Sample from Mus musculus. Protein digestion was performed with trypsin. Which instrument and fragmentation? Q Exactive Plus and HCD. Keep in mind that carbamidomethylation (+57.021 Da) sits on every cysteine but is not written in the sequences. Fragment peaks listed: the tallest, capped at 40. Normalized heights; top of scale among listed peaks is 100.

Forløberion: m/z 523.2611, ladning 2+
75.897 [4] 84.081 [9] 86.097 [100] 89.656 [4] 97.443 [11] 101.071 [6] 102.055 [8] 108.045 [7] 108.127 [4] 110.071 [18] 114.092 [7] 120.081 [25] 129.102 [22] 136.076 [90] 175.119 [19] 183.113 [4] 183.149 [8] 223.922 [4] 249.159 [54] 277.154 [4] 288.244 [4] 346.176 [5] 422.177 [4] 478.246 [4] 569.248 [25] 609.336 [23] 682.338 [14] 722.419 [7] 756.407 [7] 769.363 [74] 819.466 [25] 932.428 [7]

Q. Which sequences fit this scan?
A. LYSLFCSR
Reliability: 0.99

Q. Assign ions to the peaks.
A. imm. L/I (86.097) | imm. F (120.081) | imm. Y (136.076) | y1 (175.119) | a2 (249.159) | b2 (277.154) | b3-H2O (346.176) | y3 (422.177) | y4 (569.248) | y5 (682.338) | y6 (769.363) | y7 (932.428)

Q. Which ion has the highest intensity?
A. mz=86.097; ion=imm. L/I; description=the immonium ion of leucine or isoleucine

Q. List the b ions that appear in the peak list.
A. b2.

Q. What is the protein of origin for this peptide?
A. Phospholipase DDHD1 (Ddhd1, Q80YA3), residues 160 to 167.

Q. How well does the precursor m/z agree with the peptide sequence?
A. The m/z should be 523.2604 in theory, so the error is +1.3 ppm.